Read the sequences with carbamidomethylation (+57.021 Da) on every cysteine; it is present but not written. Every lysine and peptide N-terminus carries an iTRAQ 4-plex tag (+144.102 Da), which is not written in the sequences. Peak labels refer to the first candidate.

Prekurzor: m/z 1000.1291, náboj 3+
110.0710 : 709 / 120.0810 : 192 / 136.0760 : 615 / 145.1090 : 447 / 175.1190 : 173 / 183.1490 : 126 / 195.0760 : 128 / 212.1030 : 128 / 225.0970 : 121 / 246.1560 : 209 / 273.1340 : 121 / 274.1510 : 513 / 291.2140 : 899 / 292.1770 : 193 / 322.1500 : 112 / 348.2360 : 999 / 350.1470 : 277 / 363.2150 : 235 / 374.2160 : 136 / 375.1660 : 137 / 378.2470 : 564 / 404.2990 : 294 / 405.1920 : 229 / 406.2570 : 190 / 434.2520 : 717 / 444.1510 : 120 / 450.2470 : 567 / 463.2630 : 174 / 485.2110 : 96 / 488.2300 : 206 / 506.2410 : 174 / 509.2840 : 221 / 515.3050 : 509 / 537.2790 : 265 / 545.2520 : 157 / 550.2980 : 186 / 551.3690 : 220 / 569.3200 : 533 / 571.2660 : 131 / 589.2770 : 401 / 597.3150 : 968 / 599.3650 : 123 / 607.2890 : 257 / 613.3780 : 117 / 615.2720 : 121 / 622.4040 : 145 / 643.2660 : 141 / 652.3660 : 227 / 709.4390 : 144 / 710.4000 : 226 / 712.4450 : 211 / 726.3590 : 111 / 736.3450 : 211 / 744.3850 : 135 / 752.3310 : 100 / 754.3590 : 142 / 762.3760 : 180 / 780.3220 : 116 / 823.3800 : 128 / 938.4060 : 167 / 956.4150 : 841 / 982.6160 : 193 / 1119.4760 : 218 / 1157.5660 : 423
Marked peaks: y1 +K = 291.2140; y2 +S = 378.2470; y3 +H = 515.3050; y4 +H = 652.3660; y8 = 1157.5660; b1 +E = 274.1510; b2 +M = 405.1920; b3 +T = 506.2410; b4 +T = 607.2890; b5 +F = 754.3590; b7 +SD = 956.4150; b8 +Y = 1119.4760; b3-H2O = 488.2300; b4-H2O = 589.2770; b5-H2O = 736.3450; b6-H2O = 823.3800; b7-H2O = 938.4060; a1 = 246.1560; a5 = 726.3590; internal PN = 212.1030; internal HS = 225.0970; internal PDH = 350.1470; internal YPN = 375.1660; internal PNYMH = 643.2660; internal PNYMHH = 780.3220; immonium H = 110.0710; immonium F = 120.0810; immonium Y = 136.0760; cleaved tag = 145.1090
Proposed sequence: EMTTFSDYPIPDHYPNYMHHSK 99%
Molecular formula: C130[13C]6H192N32[15N]2O39S2
Backbone bonds with an ion: 12 of 21
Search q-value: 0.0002
Protein match: Flavin-containing monooxygenase (Gm4846, B2RWH8)
Protein positions: 66-87
Taxon: Mus musculus
Measured neutral mass: 2997.365 Da

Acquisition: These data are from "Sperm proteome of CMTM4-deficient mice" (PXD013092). Source organism: Mus musculus. The protease here was trypsin. Note that the instrument was Q Exactive.